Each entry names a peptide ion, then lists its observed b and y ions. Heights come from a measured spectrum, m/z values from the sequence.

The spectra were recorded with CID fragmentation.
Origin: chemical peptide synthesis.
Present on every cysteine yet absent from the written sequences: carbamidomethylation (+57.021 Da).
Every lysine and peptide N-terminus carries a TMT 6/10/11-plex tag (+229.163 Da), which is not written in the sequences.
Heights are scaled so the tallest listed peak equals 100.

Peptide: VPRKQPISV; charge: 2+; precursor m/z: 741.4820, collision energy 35
'329.239','26' <b1>
'415.255','3' <y4>
'470.329','9' <b4^2>
'534.358','41' <b5^2>
'543.314','2' <y5>
'577.366','22' <y8^2>
'582.393','19' <b3>
'582.885','8' <b6^2>
'639.427','100' <b7^2>
'682.943','65' <b8^2>
'900.572','9' <y6>
'939.650','3' <b4>
'1056.673','1' <y7>
'1067.709','11' <b5>
'1153.725','53' <y8>

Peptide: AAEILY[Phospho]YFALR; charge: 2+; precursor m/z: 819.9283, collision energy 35
'288.203','14' <y2>
'301.207','33' <b1>
'359.240','14' <y3>
'372.244','35' <b2>
'501.287','100' <b3>
'506.309','13' <y4>
'614.371','58' <b4>
'634.310','1' <y9^2>
'669.372','20' <y5>
'727.455','47' <b5>
'912.402','31' <y6>
'970.485','49' <b6>
'1025.486','57' <y7>
'1133.548','35' <b7>
'1138.570','66' <y8>
'1267.612','10' <y9>
'1280.617','26' <b8>
'1338.649','32' <y10>
'1351.654','40' <b9>
'1464.738','25' <b10>

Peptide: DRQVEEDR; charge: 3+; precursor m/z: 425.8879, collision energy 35
'175.119','21' <y1>
'251.153','16' <b2^2>
'290.146','22' <y2>
'315.182','4' <b3^2>
'324.153','1' <y5^2>
'345.197','11' <b1>
'364.716','3' <b4^2>
'388.183','2' <y6^2>
'419.188','7' <y3>
'429.238','5' <b5^2>
'466.233','7' <y7^2>
'493.759','54' <b6^2>
'501.298','3' <b2>
'548.231','11' <y4>
'551.272','100' <b7^2>
'629.357','2' <b3>
'647.299','4' <y5>
'775.358','2' <y6>

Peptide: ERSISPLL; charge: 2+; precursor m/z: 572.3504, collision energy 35
'245.186','2' <y2>
'342.239','9' <y3>
'358.219','3' <b4^2>
'359.213','4' <b1>
'393.248','6' <y7^2>
'401.735','14' <b5^2>
'429.271','4' <y4>
'450.261','19' <b6^2>
'506.803','85' <b7^2>
'515.314','100' <b2>
'542.355','5' <y5>
'602.346','2' <b3>
'715.430','5' <b4>
'785.488','27' <y7>
'802.462','13' <b5>
'899.515','1' <b6>
'1012.599','3' <b7>

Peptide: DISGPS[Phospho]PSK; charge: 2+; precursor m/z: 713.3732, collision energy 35
'345.197','15' <b1>
'364.183','2' <y4^2>
'376.276','27' <y1>
'412.709','3' <y5^2>
'458.281','13' <b2>
'463.308','2' <y2>
'484.736','1' <y7^2>
'541.278','5' <y8^2>
'545.313','11' <b3>
'560.361','100' <y3>
'602.335','17' <b4>
'699.387','7' <b5>
'727.359','4' <y4>
'824.412','4' <y5>
'866.386','7' <b6>
'881.433','5' <y6>
'963.439','1' <b7>
'968.465','6' <y7>
'1050.471','5' <b8>
'1081.549','4' <y8>